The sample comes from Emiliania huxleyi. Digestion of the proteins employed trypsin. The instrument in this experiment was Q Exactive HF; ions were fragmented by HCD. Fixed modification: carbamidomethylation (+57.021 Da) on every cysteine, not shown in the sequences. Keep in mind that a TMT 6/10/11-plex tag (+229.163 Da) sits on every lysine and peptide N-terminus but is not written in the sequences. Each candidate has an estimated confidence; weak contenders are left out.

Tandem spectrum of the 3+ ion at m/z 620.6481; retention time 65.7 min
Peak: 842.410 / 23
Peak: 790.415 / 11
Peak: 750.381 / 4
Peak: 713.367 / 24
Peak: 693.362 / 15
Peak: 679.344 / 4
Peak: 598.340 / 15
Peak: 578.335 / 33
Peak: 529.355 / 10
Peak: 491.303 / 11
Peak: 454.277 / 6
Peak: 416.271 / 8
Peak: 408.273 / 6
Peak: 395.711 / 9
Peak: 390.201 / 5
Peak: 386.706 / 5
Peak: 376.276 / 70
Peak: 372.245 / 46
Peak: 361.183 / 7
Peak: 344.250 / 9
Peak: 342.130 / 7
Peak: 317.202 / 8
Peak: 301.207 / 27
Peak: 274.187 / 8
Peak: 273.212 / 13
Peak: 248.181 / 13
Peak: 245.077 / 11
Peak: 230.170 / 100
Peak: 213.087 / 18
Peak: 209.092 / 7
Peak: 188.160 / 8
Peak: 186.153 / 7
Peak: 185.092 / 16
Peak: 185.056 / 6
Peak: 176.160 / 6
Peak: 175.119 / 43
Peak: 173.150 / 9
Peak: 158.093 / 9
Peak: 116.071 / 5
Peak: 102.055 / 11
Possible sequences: {"AAPEDEVEPDSDK": "confident, 99%"}
Mass error: +1.2 ppm | Explained intensity: 73% | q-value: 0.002 | Order not shown by the fragments: P3-E4, V7-E8
Marked peaks:
Peak: 842.410 / 23 (b6)
Peak: 790.415 / 11 (y5)
Peak: 750.381 / 4 (?)
Peak: 713.367 / 24 (b5)
Peak: 693.362 / 15 (y4)
Peak: 679.344 / 4 (?)
Peak: 598.340 / 15 (b4)
Peak: 578.335 / 33 (y3)
Peak: 529.355 / 10 (?)
Peak: 491.303 / 11 (y2)
Peak: 454.277 / 6 (?)
Peak: 416.271 / 8 (?)
Peak: 408.273 / 6 (?)
Peak: 395.711 / 9 (y5(2+))
Peak: 390.201 / 5 (?)
Peak: 386.706 / 5 (y5-H2O(2+))
Peak: 376.276 / 70 (y1)
Peak: 372.245 / 46 (b2)
Peak: 361.183 / 7 (?)
Peak: 344.250 / 9 (a2)
Peak: 342.130 / 7 (int PED)
Peak: 317.202 / 8 (?)
Peak: 301.207 / 27 (b1)
Peak: 274.187 / 8 (?)
Peak: 273.212 / 13 (a1)
Peak: 248.181 / 13 (?)
Peak: 245.077 / 11 (int ED)
Peak: 230.170 / 100 (intact tag)
Peak: 213.087 / 18 (int PD)
Peak: 209.092 / 7 (?)
Peak: 188.160 / 8 (?)
Peak: 186.153 / 7 (?)
Peak: 185.092 / 16 (int PD-CO)
Peak: 185.056 / 6 (?)
Peak: 176.160 / 6 (?)
Peak: 175.119 / 43 (?)
Peak: 173.150 / 9 (?)
Peak: 158.093 / 9 (?)
Peak: 116.071 / 5 (?)
Peak: 102.055 / 11 (Imm-E)